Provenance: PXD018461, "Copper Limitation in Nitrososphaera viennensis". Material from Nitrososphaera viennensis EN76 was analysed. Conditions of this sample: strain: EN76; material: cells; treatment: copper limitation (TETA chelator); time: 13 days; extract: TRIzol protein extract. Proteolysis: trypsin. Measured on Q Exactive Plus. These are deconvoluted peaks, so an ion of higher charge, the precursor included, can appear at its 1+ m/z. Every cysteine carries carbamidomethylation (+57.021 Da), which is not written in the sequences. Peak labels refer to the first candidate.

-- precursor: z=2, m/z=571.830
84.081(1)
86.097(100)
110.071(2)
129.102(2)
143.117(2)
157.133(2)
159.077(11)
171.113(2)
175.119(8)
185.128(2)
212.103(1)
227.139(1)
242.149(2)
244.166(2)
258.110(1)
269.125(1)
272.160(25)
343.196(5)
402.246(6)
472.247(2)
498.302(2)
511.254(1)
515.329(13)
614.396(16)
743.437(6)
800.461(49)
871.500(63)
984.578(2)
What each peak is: imm L/I 86.10, internal GI-CO 143.12, internal IA-CO 157.13, b2+ 159.08, internal GI 171.11, y1+ 175.12, internal IA 185.13, internal IQ 242.15, a3+ 244.17, internal AGE 258.11, b3+ 272.16, b4+ 343.20, y3+ 402.25, y4-NH3+ 498.30, b6-H2O+ 511.25, y4+ 515.33, y5+ 614.40, y6+ 743.44, y7+ 800.46, y8+ 871.50, y9+ 984.58
Proposed peptide: TGIAGEVIQVR (99%)
Modified residues: none
Elemental formula: C49H87N15O16
Source protein: Small ribosomal subunit protein eS28 (rps28e, A0A060HNZ5)
Neutral mass: 1141.645 Da